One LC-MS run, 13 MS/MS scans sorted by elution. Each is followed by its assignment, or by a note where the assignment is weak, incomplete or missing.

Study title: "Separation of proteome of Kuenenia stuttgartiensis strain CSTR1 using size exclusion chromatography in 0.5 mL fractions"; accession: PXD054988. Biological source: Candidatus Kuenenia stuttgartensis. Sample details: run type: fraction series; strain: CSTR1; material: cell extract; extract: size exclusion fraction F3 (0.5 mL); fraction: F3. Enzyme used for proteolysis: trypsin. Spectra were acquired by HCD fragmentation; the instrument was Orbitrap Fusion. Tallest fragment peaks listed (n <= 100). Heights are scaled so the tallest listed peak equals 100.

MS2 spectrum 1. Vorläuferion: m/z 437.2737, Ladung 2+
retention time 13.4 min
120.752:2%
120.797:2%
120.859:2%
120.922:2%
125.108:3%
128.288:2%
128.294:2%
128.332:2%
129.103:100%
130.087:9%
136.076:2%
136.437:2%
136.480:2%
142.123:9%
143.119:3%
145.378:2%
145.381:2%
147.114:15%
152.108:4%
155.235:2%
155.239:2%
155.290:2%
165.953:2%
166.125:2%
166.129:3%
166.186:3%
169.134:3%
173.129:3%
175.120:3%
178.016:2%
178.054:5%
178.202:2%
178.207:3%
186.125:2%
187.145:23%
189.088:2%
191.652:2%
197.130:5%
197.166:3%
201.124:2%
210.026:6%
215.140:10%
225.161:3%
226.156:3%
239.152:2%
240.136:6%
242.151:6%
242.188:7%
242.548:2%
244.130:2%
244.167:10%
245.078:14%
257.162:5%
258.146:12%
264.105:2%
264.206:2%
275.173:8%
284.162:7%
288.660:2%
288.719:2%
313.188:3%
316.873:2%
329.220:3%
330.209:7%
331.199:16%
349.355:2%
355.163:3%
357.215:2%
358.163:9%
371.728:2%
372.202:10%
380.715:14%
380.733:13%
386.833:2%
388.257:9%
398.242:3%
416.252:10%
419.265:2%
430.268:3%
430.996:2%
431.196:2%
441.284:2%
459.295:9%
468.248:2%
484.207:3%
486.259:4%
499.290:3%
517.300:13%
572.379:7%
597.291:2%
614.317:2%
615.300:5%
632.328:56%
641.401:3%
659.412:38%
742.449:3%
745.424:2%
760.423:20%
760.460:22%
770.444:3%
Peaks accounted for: 147.114 [y_1 +K] | 244.167 [y_2 +P] | 331.199 [y_3 +S] | 459.295 [y_4 +K] | 572.379 [y_5 +L] | 659.412 [y_6 +S] | 330.209 [y_6++] | 760.460 [y_7 +T] | 380.733 [y_7++] | 215.140 [b_2 +LT] | 129.103 [y_1-H2O] | 130.087 [y_1-NH3] | 226.156 [y_2-H2O] | 313.188 [y_3-H2O] | 441.284 [y_4-H2O] | 641.401 [y_6-H2O] | 742.449 [y_7-H2O] | 371.728 [y_7-H2O++] | 197.130 [b_2-H2O] | 284.162 [b_3-H2O] | 187.145 [a_2] | 329.220 [int(SLK)] | 416.252 [int(SLKS)] | 430.268 [int(TSLK)]
Putative peptide: LTSLKSPK 99%
Modifications: none | Chemical formula: C39H72N10O12 | Monoisotopic mass: 872.5331 Da | Mass error: -0.3 ppm
Looks chimeric with: LKDELQK [z=2] - 242.188 [b_2] | 275.173 [y_2] | 357.215 [b_3] | 388.257 [y_3] | 486.259 [b_4] | 517.300 [y_4] | 632.328 [y_5] | 760.423 [y_6]

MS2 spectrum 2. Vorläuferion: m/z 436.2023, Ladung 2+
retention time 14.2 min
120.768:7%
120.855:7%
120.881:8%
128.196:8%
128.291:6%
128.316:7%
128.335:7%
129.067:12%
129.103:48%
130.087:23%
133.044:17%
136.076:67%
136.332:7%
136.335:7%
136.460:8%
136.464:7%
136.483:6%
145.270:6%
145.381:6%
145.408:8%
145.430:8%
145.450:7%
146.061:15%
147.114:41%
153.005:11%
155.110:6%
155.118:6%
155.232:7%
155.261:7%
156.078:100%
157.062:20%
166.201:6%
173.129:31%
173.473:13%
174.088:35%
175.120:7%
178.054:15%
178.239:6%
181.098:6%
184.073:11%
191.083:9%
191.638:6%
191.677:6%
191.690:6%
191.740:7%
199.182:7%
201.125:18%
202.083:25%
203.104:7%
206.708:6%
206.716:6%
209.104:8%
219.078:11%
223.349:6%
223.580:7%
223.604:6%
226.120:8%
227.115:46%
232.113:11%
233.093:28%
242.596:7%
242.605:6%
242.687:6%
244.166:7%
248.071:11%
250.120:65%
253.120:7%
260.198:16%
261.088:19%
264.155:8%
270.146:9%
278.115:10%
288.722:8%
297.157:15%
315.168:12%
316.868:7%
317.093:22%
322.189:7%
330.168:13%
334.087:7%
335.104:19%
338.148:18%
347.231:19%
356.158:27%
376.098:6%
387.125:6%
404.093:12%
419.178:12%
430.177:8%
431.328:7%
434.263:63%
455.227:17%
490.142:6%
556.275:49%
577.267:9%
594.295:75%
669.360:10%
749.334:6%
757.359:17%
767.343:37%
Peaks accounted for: 147.114 [y_1 +K] | 260.198 [y_2 +L] | 347.231 [y_3 +S] | 434.263 [y_4 +S] | 594.295 [y_5 +C[Carbamidomethyl]] | 757.359 [y_6 +Y] | 278.115 [b_2 +NY] | 129.103 [y_1-H2O] | 130.087 [y_1-NH3] | 577.267 [y_5-NH3] | 261.088 [b_2-NH3] | 250.120 [a_2] | 317.093 [int(C[Carbamidomethyl]SS-H2O)] | 335.104 [int(C[Carbamidomethyl]SS)] | 133.044 [Imm-C(cam)] | 136.076 [Imm-Y]
Putative peptide: NYC[Carbamidomethyl]SSLK 98%
Modifications: carbamidomethylation on C3 | Chemical formula: C36H58N10O13S | Monoisotopic mass: 870.3906 Da | Mass error: -0.6 ppm

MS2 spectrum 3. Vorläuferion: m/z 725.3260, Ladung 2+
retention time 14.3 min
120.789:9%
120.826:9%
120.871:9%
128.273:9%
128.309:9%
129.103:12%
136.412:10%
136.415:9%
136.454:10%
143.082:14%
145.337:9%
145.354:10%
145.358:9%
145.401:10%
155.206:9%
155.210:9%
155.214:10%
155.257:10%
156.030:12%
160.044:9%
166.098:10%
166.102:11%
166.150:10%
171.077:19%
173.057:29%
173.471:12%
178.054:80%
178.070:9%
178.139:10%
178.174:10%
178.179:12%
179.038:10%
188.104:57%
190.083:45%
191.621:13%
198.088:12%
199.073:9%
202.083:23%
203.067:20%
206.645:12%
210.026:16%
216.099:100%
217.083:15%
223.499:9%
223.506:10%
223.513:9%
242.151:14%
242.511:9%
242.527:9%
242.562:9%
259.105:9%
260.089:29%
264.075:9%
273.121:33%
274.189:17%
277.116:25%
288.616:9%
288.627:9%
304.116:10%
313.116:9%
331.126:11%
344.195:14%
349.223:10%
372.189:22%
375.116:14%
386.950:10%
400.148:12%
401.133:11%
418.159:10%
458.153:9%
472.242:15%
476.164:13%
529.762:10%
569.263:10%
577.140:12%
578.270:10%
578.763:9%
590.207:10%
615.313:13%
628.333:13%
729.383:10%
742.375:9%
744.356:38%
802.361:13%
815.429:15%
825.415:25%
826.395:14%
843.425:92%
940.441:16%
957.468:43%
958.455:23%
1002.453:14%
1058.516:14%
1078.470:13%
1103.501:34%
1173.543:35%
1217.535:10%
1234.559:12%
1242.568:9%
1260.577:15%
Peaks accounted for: -
Putative peptide: no peptide assigned

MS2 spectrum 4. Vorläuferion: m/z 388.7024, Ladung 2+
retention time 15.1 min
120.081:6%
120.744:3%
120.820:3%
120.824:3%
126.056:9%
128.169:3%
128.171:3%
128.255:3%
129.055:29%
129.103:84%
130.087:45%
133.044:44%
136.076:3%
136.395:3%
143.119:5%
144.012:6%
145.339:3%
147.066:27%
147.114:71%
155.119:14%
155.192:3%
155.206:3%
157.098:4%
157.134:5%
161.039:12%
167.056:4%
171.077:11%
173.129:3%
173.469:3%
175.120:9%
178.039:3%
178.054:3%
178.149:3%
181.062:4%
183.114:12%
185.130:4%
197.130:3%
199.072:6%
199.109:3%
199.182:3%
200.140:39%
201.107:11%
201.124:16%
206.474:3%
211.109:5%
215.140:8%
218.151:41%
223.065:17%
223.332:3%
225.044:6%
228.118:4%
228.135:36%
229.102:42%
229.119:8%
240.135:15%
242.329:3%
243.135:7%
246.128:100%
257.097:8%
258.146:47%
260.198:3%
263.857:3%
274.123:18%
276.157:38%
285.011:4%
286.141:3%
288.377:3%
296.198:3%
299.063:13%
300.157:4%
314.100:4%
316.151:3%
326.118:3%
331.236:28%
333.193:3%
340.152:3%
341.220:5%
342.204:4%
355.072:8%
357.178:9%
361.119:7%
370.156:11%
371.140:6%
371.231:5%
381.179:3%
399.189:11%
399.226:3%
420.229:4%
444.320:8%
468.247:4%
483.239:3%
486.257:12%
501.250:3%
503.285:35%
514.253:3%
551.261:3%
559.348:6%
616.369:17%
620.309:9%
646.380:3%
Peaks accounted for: 147.114 [y_1 +K] | 260.198 [y_2 +L] | 420.229 [y_3 +C[Carbamidomethyl]] | 620.309 [y_5 +AE] | 157.098 [b_2 +GV] | 228.135 [b_3 +A] | 357.178 [b_4 +E] | 130.087 [y_1-NH3] | 129.103 [a_2] | 200.140 [a_3] | 300.157 [int(VAE)] | 361.119 [int(AEC[Carbamidomethyl])] | 133.044 [Imm-C(cam)]
Putative peptide: GVAEC[Carbamidomethyl]LK 30%

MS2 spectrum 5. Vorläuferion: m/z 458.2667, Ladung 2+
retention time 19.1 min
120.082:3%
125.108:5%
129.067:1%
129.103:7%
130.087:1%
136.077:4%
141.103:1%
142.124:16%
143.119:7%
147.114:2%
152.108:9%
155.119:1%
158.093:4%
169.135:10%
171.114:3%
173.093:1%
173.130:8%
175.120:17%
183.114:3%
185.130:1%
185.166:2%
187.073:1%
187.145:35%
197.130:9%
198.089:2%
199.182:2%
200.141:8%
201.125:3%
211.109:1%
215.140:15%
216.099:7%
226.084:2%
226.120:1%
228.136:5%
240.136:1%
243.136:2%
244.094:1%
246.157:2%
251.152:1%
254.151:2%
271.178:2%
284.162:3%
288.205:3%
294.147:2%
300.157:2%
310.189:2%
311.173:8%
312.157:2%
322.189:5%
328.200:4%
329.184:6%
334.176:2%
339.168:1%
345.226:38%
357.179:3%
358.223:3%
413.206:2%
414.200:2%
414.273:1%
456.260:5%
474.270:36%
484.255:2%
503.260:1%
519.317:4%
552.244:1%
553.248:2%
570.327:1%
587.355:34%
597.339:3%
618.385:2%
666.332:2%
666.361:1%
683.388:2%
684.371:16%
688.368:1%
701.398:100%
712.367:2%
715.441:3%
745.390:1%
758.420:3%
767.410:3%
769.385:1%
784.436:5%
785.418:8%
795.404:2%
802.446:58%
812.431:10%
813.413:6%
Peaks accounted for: 175.120 [y_1 +R] | 345.226 [y_3 +AV] | 474.270 [y_4 +E] | 587.355 [y_5 +I] | 701.398 [y_7 +GG] | 215.140 [b_2 +TL] | 329.184 [b_4 +GG] | 158.093 [y_1-NH3] | 328.200 [y_3-NH3] | 456.260 [y_4-H2O] | 570.327 [y_5-NH3] | 683.388 [y_7-H2O] | 684.371 [y_7-NH3] | 197.130 [b_2-H2O] | 254.151 [b_3-H2O] | 311.173 [b_4-H2O] | 187.145 [a_2] | 143.119 [int(LG-CO)] | 171.114 [int(LG)] | 228.136 [int(LGG)] | 243.136 [int(IE)] | 300.157 [int(GIE)] | 357.179 [int(GGIE)]
Putative peptide: TLGGIEAVR 70%; alternatively LTGGIEAVR 15%
These differ by one swap of neighbours.

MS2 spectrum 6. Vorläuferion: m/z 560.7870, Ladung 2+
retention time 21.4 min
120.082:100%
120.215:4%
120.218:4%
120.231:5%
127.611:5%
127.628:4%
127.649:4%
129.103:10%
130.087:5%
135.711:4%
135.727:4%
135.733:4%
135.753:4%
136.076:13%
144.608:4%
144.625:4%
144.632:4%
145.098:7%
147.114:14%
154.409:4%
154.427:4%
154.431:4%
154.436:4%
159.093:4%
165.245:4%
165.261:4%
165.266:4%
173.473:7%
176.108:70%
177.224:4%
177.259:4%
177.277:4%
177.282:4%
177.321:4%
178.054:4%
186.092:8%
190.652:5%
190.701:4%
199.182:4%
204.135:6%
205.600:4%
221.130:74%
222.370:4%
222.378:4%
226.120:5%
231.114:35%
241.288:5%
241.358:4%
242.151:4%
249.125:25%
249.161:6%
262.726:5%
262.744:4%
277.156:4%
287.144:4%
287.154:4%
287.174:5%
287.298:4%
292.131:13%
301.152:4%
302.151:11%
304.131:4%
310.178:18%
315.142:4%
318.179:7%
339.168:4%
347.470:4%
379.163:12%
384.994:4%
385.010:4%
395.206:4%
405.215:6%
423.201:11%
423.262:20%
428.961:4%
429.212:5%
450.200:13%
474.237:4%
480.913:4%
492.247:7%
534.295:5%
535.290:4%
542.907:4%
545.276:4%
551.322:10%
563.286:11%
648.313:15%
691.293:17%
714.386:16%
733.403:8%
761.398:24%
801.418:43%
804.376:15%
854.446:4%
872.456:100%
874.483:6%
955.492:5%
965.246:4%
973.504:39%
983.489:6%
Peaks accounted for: -
Putative peptide: not identified

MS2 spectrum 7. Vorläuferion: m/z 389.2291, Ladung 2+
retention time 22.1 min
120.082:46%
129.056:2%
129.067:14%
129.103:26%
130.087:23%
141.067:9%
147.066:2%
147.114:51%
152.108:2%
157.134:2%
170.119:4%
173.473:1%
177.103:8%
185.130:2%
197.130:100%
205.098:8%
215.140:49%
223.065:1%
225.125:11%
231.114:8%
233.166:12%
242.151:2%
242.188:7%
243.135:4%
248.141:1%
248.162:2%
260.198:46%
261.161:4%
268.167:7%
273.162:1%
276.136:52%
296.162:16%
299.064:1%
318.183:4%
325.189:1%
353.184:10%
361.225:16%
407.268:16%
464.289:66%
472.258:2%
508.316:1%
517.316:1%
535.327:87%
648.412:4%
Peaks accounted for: 147.114 [y_1 +K] | 260.198 [y_2 +I] | 407.268 [y_3 +F] | 464.289 [y_4 +G] | 535.327 [y_5 +A] | 268.167 [y_5++] | 648.412 [y_6 +L] | 243.135 [b_2 +EL] | 129.103 [y_1-H2O] | 130.087 [y_1-NH3] | 242.188 [y_2-H2O] | 225.125 [b_2-H2O] | 296.162 [b_3-H2O] | 353.184 [b_4-H2O] | 215.140 [a_2] | 129.067 [int(AG)] | 157.134 [int(LA-CO)] | 177.103 [int(GF-CO)] | 185.130 [int(LA)] | 205.098 [int(GF)] | 233.166 [int(FI-CO)] | 242.151 [int(LAG)] | 261.161 [int(FI)] | 276.136 [int(AGF)] | 318.183 [int(GFI)] | 120.082 [Imm-F]
Putative peptide: ELAGFIK 95%
Modifications: none | Chemical formula: C37H60N8O10 | Monoisotopic mass: 776.4432 Da | Mass error: +0.5 ppm

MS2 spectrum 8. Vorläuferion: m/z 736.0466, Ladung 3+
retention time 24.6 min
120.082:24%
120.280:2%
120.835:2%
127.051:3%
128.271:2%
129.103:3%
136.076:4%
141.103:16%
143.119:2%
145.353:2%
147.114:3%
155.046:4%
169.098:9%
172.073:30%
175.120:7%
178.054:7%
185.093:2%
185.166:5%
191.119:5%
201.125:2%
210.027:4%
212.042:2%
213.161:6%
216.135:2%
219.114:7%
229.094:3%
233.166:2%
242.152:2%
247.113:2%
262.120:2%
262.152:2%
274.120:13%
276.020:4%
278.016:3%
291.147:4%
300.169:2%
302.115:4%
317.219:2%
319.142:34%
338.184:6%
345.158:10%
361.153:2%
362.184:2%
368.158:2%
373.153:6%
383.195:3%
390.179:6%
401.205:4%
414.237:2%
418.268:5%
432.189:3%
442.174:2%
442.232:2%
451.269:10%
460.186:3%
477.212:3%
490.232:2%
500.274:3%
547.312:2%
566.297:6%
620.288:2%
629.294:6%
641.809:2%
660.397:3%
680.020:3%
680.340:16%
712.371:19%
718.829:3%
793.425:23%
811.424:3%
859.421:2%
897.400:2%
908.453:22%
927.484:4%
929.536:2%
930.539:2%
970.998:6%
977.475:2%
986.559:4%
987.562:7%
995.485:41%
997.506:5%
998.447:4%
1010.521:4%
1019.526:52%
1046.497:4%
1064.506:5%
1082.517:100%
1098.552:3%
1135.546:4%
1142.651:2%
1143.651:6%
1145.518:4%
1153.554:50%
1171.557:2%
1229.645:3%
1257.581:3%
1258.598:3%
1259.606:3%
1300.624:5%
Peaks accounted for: 147.114 [y_1 +K] | 317.219 [y_3 +GL] | 418.268 [y_4 +T] | 547.312 [y_5 +E] | 660.397 [y_6 +L] | 927.484 [y_16++] | 970.998 [y_17++ +S] | 1019.526 [y_18++ +P] | 680.020 [y_18+++] | 712.371 [y_19+++ +P] | 169.098 [b_2 +AP] | 629.294 [b_6] | 129.103 [y_1-H2O] | 201.125 [y_4-NH3++] | 1010.521 [y_18-H2O++] | 141.103 [a_2] | 120.082 [Imm-F]
Putative peptide: APPSFEERETTTTVLETGLK 90%
Modifications: none | Chemical formula: C96H156N24O35 | Monoisotopic mass: 2205.1165 Da | Mass error: +0.7 ppm
Looks chimeric with: IVIFTDTANEYGK [z=2] - 213.161 [b_2] | 897.400 [y_8] | 998.447 [y_9] | 1145.518 [y_10] | 1258.598 [y_11]

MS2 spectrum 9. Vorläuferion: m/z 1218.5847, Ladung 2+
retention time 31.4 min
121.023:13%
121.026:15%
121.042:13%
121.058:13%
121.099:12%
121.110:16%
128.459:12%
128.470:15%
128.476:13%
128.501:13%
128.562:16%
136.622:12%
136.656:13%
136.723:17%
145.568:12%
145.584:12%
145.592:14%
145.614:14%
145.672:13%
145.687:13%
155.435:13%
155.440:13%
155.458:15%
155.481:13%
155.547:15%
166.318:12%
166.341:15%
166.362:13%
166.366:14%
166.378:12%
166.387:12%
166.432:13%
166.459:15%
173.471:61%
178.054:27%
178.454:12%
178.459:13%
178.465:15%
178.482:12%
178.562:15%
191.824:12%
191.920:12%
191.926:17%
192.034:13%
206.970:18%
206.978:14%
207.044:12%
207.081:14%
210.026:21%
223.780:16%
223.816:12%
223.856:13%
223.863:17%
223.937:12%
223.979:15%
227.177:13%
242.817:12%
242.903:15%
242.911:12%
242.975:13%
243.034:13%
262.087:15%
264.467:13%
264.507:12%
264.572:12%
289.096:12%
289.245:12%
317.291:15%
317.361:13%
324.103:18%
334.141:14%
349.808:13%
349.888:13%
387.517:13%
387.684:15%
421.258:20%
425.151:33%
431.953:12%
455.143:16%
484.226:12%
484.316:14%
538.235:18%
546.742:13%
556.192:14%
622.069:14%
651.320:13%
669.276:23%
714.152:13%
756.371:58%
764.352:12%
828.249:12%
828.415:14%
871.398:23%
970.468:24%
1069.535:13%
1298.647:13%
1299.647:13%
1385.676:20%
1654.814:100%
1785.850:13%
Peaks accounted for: 421.258 [y_3 +VFR] | 756.371 [y_6 +GYD] | 871.398 [y_7 +D] | 970.468 [y_8 +V] | 1069.535 [y_9 +V] | 1298.647 [y_12 +GTA] | 1385.676 [y_13 +S] | 1654.814 [y_16 +PAT] | 1785.850 [y_17 +M] | 227.177 [b_2 +IL] | 651.320 [b_5 +TC[Carbamidomethyl]Y] | 764.352 [b_6-H2O] | 1299.647 [y_12 isotope]
Putative peptide: ILTC[Carbamidomethyl]YMPATSGTAVVDGYDVFR 90%
Modifications: carbamidomethylation on C4 | Chemical formula: C108H166N26O34S2 | Monoisotopic mass: 2435.1501 Da | Mass error: +1.9 ppm

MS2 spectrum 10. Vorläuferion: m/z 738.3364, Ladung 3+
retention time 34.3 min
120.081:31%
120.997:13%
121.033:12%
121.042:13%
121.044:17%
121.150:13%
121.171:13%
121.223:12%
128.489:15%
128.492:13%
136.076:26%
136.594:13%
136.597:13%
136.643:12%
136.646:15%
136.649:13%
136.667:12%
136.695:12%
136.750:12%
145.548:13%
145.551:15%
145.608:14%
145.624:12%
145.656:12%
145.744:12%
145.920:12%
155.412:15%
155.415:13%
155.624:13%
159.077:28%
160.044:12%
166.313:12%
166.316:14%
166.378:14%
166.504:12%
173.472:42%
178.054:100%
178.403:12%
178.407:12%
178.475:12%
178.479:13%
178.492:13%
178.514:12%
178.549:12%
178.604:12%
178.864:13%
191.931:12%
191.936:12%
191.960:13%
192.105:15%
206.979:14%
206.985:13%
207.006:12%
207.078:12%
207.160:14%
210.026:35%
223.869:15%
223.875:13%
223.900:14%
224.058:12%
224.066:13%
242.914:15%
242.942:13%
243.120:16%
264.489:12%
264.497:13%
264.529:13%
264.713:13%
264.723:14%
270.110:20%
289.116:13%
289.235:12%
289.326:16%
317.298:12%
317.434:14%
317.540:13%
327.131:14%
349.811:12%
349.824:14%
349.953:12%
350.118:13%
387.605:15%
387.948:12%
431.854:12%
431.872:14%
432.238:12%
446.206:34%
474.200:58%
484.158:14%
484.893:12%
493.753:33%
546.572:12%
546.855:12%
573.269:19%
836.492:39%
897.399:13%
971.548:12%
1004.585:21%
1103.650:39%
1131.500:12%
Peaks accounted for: -
Putative peptide: none found

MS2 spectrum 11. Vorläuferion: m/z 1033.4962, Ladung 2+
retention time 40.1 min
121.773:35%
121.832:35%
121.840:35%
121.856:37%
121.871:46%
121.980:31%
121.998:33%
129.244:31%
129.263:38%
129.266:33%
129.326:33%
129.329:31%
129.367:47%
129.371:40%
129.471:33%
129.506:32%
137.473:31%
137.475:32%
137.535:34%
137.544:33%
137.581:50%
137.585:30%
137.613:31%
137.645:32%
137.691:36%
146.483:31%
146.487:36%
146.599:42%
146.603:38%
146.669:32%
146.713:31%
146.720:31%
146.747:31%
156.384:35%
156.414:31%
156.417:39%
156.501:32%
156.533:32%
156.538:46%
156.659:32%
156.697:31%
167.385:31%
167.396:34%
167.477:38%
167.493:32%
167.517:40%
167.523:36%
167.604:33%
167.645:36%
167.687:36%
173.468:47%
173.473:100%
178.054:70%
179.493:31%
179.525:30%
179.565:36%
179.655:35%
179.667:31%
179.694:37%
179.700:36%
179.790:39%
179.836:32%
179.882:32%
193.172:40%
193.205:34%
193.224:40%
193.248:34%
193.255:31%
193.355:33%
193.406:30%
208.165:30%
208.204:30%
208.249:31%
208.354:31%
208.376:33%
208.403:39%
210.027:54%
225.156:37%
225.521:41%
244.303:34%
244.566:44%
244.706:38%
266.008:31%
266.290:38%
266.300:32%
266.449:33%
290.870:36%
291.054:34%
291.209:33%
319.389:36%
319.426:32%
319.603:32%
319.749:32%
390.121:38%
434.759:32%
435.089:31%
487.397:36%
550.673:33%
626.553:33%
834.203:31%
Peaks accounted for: -
Putative peptide: no peptide assigned

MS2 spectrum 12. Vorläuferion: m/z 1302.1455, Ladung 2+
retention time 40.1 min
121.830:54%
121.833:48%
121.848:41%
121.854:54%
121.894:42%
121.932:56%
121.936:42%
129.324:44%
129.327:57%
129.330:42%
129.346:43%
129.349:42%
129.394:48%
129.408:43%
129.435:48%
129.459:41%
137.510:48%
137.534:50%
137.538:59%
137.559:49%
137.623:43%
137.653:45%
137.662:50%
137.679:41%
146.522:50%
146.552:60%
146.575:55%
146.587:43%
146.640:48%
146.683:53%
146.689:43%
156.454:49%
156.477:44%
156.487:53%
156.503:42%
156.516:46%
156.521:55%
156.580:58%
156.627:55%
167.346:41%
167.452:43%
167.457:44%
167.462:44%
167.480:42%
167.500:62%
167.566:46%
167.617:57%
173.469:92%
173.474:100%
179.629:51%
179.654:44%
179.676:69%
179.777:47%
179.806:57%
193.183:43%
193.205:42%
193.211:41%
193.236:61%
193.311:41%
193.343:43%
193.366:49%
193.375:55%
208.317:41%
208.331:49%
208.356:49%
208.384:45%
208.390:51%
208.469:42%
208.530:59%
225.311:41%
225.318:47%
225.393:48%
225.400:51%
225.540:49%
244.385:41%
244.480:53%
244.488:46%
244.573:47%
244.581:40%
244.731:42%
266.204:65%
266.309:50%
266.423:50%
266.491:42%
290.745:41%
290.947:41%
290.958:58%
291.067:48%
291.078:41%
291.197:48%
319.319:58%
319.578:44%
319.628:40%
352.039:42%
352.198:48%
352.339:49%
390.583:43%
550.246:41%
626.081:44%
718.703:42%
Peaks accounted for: -
Putative peptide: unassigned

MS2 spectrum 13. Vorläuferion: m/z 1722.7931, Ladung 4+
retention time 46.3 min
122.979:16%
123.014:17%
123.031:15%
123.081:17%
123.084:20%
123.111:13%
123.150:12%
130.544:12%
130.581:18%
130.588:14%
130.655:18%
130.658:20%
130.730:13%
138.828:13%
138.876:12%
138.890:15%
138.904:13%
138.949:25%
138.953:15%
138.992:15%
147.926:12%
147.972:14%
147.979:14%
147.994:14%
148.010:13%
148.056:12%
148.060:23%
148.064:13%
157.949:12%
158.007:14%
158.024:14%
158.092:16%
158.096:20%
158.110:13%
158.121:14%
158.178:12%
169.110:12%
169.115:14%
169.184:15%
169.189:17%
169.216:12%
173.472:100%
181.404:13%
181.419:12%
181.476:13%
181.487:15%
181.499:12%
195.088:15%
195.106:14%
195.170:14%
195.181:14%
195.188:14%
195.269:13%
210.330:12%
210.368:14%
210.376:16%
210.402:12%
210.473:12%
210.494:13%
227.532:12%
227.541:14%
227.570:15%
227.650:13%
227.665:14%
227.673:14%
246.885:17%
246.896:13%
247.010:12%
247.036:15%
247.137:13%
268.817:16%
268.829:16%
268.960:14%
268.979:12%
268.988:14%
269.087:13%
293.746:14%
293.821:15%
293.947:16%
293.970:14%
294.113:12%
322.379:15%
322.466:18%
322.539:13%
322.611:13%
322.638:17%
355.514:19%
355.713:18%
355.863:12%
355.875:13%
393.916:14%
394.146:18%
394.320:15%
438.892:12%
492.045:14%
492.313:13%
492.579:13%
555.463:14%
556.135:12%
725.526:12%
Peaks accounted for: -
Putative peptide: no reliable match